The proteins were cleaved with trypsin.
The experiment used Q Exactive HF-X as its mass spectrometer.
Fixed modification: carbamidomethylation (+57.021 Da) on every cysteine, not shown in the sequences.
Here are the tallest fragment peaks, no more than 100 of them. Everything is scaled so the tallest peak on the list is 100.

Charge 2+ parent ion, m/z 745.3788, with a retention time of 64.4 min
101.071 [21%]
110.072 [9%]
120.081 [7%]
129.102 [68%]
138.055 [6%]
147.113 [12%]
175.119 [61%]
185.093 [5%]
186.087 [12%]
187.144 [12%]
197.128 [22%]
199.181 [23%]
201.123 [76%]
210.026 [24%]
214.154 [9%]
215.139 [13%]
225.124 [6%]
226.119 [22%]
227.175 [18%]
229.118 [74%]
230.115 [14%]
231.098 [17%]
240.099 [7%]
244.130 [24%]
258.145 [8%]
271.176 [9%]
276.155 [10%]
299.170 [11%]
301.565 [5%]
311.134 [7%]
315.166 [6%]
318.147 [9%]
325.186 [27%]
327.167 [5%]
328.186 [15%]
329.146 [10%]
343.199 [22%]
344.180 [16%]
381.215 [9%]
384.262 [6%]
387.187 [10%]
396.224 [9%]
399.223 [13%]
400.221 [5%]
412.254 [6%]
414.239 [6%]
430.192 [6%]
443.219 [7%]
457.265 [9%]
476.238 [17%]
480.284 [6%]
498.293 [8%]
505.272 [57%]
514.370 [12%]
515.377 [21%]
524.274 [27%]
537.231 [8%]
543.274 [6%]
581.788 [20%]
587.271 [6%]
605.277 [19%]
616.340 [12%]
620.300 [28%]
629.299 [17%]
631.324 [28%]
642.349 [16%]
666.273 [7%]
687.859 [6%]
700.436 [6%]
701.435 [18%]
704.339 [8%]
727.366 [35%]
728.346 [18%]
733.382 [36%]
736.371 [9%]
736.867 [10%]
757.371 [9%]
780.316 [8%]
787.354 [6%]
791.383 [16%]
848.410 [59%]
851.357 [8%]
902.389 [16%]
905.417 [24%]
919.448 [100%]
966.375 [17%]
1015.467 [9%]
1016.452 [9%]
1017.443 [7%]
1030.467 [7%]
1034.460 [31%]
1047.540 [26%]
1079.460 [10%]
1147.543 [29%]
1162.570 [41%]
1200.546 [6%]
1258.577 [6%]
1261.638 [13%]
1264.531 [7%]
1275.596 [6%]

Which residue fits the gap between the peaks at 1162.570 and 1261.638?
gap=99.068; residue=valine (V); residue mass=99.068

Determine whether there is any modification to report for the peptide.
No, there is none to report.

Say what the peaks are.
175.119: y1+, 201.123: a2+, 229.118: b2+, 244.130: int(DK), 315.166: int(DKA), 328.186: b3+, 343.199: int(VDK), 430.192: int(DKAD), 505.272: y5+, 524.274: y10++, 581.788: y11++, 620.300: y6+, 631.324: y12++, 642.349: b6+, 687.859: y13++, 733.382: y7+, 736.371: parent-H2O++, 736.867: parent-NH3++, 757.371: b7+, 848.410: y8+, 919.448: y9+, 1047.540: y10+, 1162.570: y11+, 1261.638: y12+

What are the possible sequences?
DIVDKADIDSGSVR
Reliability: 99%